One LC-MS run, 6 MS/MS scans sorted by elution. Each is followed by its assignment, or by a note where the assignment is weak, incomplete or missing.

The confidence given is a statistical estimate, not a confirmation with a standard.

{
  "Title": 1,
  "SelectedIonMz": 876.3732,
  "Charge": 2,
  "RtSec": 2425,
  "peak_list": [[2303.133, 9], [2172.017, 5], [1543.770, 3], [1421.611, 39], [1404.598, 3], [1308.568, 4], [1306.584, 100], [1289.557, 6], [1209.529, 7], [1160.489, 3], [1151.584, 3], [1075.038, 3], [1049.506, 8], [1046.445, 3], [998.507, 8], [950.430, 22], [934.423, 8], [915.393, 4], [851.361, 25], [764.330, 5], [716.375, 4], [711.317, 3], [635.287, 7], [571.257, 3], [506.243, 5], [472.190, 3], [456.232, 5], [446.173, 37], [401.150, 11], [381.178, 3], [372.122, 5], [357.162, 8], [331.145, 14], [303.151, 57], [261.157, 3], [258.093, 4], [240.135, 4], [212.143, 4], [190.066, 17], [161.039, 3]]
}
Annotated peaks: 261.157 y2+, 506.243 y4+, 635.287 y5+, 764.330 y6+, 851.361 y7+, 950.430 y8+, 1049.506 y9+, 1209.529 y10+, 1306.584 y11+, 1421.611 y12+, 331.145 b2+, 446.173 b3+, 1289.557 y11-NH3+, 190.066 a1+, 303.151 a2+, 258.093 internal PC[Carbamidomethyl], 357.162 internal PC[Carbamidomethyl]V, 456.232 internal PC[Carbamidomethyl]VV, 472.190 internal DPC[Carbamidomethyl]V
Leading candidate: [Carbamidomethyl]-C[Carbamidomethyl]LDPC[Carbamidomethyl]VVSEENMNK, 55%
Observed mass: 1750.732 Da

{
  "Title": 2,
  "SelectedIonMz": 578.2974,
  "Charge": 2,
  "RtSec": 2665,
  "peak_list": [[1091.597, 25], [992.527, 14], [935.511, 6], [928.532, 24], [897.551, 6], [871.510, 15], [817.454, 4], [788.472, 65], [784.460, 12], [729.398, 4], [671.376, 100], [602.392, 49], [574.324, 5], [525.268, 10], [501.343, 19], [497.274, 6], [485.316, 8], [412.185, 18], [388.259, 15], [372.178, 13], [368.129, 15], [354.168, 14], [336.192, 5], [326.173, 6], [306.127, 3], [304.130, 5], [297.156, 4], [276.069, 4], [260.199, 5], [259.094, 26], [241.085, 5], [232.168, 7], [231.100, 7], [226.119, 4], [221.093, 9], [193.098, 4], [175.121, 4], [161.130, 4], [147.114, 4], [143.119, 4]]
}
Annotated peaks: 147.114 y1+, 388.259 y3+, 501.343 y4+, 602.392 y5+, 788.472 y6+, 935.511 y7+, 992.527 y8+, 221.093 b2+, 368.129 b3+, 871.510 y7-CH4SO+, 928.532 y8-CH4SO+, 304.130 b3-CH4SO+, 193.098 a2+, 143.119 imm(K(ac))
Leading candidate: YGM[Oxidation]WTIK[Acetyl]AK, 85%; else YGM[Oxidation]WTIKAK[Acetyl], 5%
These differ only in where the modification sits.
Mods: oxidation on M3 and acetylation on K7
Formula: C54H82N12O14S
Precursor mass error: +0.7 ppm
Share of listed intensity explained: 45%
Backbone bonds with an ion: 7 of 8
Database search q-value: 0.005
Observed mass: 1154.580 Da

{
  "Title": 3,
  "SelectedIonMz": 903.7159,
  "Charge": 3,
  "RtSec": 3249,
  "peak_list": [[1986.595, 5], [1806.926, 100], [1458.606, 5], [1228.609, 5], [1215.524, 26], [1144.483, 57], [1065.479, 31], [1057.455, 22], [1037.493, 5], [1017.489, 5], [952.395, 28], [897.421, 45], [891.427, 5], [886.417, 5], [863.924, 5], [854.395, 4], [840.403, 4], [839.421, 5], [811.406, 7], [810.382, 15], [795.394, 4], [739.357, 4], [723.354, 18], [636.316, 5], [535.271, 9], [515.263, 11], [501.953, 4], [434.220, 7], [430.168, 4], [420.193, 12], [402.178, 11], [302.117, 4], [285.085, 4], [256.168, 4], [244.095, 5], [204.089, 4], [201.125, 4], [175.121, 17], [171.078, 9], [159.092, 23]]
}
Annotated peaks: 175.121 y1+, 434.220 y3+, 535.271 y4+, 636.316 y5+, 723.354 y6+, 810.382 y7+, 897.421 y8+, 1057.455 y9+, 1144.483 y10+, 1215.524 y11+, 1458.606 y13+, 420.193 b4+, 952.395 b9+, 1065.479 b10+, 402.178 b4-H2O+, 515.263 b5-H2O+, 244.095 internal DQ, 302.117 internal WD, 159.092 imm(W)
Leading candidate: [Carbamidomethyl]-FGGTIC[Carbamidomethyl]SGDIWDQASC[Carbamidomethyl]SSSTTC[Carbamidomethyl]VR, 70%
Observed mass: 2708.126 Da

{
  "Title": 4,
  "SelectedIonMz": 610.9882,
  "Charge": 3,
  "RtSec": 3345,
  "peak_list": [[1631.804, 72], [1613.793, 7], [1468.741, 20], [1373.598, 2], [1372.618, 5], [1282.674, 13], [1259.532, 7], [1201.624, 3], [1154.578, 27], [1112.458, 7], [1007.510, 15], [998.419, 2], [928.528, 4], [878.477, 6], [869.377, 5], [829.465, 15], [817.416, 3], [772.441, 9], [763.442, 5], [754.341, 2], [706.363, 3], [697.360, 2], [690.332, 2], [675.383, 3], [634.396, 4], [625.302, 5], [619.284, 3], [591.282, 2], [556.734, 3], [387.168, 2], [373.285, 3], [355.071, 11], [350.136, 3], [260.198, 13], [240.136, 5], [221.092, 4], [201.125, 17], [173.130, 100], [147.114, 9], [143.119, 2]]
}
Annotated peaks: 147.114 y1+, 675.383 y5+, 772.441 y6+, 829.465 y7+, 928.528 y8+, 619.284 b5+, 690.332 b6+, 387.168 b3-NH3+
Leading candidate: [Carbamidomethyl]-QFASQANVVGPWIQTK, 40%
Observed mass: 1829.943 Da

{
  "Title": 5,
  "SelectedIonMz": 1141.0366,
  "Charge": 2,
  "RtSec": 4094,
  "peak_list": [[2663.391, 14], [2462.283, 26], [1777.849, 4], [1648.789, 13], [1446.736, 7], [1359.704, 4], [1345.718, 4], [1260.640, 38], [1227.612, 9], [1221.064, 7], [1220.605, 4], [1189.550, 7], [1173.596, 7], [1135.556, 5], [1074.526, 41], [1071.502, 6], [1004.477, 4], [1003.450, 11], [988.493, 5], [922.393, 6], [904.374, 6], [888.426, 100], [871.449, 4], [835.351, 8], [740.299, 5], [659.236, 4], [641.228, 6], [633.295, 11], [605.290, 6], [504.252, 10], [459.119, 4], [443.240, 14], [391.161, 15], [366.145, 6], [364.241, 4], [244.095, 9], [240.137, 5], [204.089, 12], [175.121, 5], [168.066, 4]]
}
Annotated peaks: 175.121 y1+, 605.290 y5+, 888.426 y7+, 1074.526 y9+, 1173.596 y10+, 1260.640 y11+, 1359.704 y12+, 1446.736 y13+, 1648.789 y15+, 1777.849 y16+, 244.095 b2+, 391.161 b3+, 504.252 b4+, 633.295 b5+, 835.351 b7+, 922.393 b8+, 904.374 b8-H2O+, 1003.450 b9-H2O+, 1189.550 b11-H2O+
Leading candidate: [Carbamidomethyl]-GEFLESDSVSVSVPWDDSLR, 65%
Observed mass: 2280.059 Da

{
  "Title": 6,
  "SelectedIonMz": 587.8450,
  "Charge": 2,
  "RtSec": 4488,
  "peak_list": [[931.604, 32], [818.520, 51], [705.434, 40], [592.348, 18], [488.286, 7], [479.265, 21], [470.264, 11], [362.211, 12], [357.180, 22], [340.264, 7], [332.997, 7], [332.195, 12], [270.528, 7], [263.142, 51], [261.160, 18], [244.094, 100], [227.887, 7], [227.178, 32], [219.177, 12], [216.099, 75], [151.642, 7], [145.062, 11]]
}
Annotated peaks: 261.160 y2+, 332.195 y3+, 479.265 y4+, 592.348 y5+, 705.434 y6+, 818.520 y7+, 931.604 y8+, 244.094 b2+, 357.180 b3+, 470.264 b4+, 145.062 a1+, 216.099 a2+, 227.178 internal LL, 340.264 internal LLL
Leading candidate: [Carbamidomethyl]-DALLLIFANK, 35%; else [Carbamidomethyl]-DAIILIFANK, 35%
The I/L forms fit the peaks equally well.
Observed mass: 1173.675 Da

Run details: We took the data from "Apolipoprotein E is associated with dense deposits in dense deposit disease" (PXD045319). Sample origin: Homo sapiens. Conditions of this sample: material: laser-microdissected glomeruli (FFPE kidney biopsy); clinical group: C3 glomerulonephritis. Proteins were digested with trypsin.